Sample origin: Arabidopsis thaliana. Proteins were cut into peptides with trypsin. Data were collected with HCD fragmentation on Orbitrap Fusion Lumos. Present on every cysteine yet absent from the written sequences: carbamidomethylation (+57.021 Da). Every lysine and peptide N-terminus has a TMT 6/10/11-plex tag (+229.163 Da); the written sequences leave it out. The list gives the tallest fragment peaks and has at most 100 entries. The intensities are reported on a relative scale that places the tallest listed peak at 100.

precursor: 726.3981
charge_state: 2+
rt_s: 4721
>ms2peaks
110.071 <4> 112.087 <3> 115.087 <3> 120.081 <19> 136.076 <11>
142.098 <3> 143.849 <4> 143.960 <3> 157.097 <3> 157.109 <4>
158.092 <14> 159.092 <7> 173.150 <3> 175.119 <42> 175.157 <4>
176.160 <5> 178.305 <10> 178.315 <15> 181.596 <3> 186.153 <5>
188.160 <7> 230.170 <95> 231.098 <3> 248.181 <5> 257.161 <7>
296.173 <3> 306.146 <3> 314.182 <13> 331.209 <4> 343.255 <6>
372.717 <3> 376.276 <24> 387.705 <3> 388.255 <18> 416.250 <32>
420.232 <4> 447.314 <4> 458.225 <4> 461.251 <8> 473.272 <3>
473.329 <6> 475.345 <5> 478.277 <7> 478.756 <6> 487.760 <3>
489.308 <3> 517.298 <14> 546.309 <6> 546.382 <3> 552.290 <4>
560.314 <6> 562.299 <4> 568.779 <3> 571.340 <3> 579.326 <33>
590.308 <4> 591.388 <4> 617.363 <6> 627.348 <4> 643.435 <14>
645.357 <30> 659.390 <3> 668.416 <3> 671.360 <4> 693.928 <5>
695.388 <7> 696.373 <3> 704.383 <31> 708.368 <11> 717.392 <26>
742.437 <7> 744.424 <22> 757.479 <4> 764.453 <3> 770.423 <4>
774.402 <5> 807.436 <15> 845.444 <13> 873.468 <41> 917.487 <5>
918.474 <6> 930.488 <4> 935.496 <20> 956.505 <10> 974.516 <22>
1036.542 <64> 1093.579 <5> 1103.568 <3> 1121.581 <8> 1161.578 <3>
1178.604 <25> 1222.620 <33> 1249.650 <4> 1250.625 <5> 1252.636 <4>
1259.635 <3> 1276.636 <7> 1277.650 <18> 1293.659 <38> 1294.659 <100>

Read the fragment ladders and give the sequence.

Neutral precursor mass: 1450.782 Da, from m/z 726.3981 at charge 2+.

y series, reading in from the C-terminus, initial value water plus a proton (19.018):
y1 175.119: +156.101 = R
y 331.209: +156.090 = a gap, perhaps R, or G + V
y 478.277: +147.068 = F
y 579.326: +101.049 = T
y 708.368: +129.042 = E
y 807.436: +99.068 = V
y 935.496: +128.060 = Q
y 1036.542: +101.046 = T
Remaining mass between the last y ion and MH+: 415.25 = W with the terminal +229.16

From the N-terminus, the b series, with one proton (1.007) as its origin:
b1 416.250: +415.243 = W with the terminal +229.16
b2 517.298: +101.048 = T
b3 645.357: +128.059 = Q
b4 744.424: +99.067 = V
b5 873.468: +129.044 = E
b6 974.516: +101.048 = T
b7 1121.581: +147.065 = F
b8 1178.604: +57.023 = G
Delta (MH+ - H2O - last b): 255.17 = a gap, perhaps R + V

Joining the ladders at b 1178.604 and y 175.119: 99.07 = V

For the matched peptide, WTQVETFGVR, the calculated mass is 1450.777 Da.

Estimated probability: 99%
Identified fragments:
y1	175.119
y3	331.209
y4	478.277
y5	579.326
y6	708.368
y7	807.436
y8	935.496
y9	1036.542
b1	416.250
b2	517.298
b3	645.357
b4	744.424
b5	873.468
b6	974.516
b7	1121.581
b8	1178.604
y1-18	157.109
y1-17	158.092
y2-17	257.161
y3-17	314.182
y4-17	461.251
y5-17	562.299
y8-18	917.487
y8-17	918.474
b3-18	627.348
b6-18	956.505
b7-18	1103.568
b8-17	1161.578
a1	388.255
a3	617.363
parent-18(2+)	717.392
int. GV	157.097
int. ET	231.098
int. TFG	306.146
int. TQVE	458.225
imm(R-17)	112.087
imm(F)	120.081
imm(W)	159.092
whole tag	230.170